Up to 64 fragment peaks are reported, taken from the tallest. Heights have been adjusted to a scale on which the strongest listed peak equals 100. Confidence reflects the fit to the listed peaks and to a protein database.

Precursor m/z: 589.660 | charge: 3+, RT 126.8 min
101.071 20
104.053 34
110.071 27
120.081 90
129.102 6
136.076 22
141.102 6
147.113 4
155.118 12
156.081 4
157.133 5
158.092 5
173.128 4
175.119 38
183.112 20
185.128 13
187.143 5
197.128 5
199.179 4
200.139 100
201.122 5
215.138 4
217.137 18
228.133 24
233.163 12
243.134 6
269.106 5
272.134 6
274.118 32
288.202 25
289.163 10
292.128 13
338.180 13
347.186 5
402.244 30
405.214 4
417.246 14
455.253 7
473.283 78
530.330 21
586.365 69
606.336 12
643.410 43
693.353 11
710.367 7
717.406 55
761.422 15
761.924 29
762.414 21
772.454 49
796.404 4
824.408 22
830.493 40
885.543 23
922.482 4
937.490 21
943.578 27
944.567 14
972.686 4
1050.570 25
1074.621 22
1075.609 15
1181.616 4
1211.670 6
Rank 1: NLQSLHMLLMLALNR
Chance of being right: 90%
PTMs: none
Elemental formula: C77H135N23O20S2
Theoretical neutral mass: 1765.9695 Da
Explained intensity: 61%
Backbone bonds with an ion: 11 of 14
Source protein: Origin recognition complex subunit 4 (Orc4, O88708)
Residues: 272-286
Protein's organism: Mus musculus
Order taken from the database: N1-L2, Q3-L5
Marked peaks: 101.071: immonium Q, 104.053: immonium M, 110.071: immonium H, 157.133: int LA-28, 158.092: y1-17, 173.128: int SL-28, 175.119: y1, 183.112: int SL-18, 185.128: int LA, 200.139: a2, 201.122: int SL, 228.133: b2, 269.106: int HM, 272.134: y2-17, 289.163: y2, 338.180: b3-18, 347.186: b6(2+), 402.244: y3, 473.283: y4, 586.365: y5, 606.336: y10(2+), 717.406: y6, 761.422: y13-18(2+), 761.924: y13-17(2+), 824.408: b7, 830.493: y7, 937.490: b8, 943.578: y8, 1050.570: b9, 1074.621: y9, 1181.616: b10, 1211.670: y10

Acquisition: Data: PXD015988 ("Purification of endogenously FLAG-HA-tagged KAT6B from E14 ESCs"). The sample was obtained from Mus musculus. The sample: strain: E14 embryonic stem cells; material: nuclear extract; genotype: endogenous N-terminal FLAG-HA-tagged Kat6b; treatment: FLAG affinity purification, bait KAT6B; extract: anti-FLAG pull-down eluate, in-gel trypsin digest. The proteins underwent trypsin digestion. Instrument: Orbitrap Fusion Lumos (fragmentation by HCD).